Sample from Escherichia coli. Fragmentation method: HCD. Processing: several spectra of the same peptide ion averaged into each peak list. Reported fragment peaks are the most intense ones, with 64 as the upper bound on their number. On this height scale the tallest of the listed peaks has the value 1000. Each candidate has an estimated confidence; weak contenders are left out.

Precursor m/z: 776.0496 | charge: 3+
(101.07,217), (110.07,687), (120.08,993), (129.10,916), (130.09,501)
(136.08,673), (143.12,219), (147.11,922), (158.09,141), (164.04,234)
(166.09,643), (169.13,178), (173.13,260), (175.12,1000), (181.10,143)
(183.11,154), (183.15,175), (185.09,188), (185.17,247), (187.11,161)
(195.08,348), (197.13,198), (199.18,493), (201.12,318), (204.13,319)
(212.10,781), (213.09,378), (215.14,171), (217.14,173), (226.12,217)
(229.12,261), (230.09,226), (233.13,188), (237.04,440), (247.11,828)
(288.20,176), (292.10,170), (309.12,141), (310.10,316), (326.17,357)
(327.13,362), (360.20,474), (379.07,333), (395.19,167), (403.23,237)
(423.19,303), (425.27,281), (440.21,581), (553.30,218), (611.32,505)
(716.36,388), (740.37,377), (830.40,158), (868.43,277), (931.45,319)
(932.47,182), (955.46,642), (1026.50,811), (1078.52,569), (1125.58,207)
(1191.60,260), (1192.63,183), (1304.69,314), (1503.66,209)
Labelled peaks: y1 at 175.12; y2 at 288.20; y3 at 425.27; y5 at 611.32; y6 at 740.37; y7 at 868.43; y8 at 955.46; y9 at 1026.50; y10 at 1125.58; b2 at 212.10; b3 at 327.13; b4 at 440.21; b5 at 553.30; y1-NH3 at 158.09; b2-NH3 at 195.08; b3-H2O at 309.12; b3-NH3 at 310.10; b4-NH3 at 423.19; int PDL at 326.17; immonium Q at 101.07; immonium H at 110.07
Peptide matches: {"NPDLIIGVGGC[Hex]VASQEGEHIR": "99%"}
Molecular formula: C97H160N28O36S | Theoretical neutral mass: 2325.1271 Da | Bond coverage: 13 of 20 | Protein: tRNA-2-methylthio-N(6)-dimethylallyladenosine synthase (miaB, P0AEI1) | Taxon: Escherichia coli | Order not fixed by the main ion series: N1-P2, I6-C11, G17-E18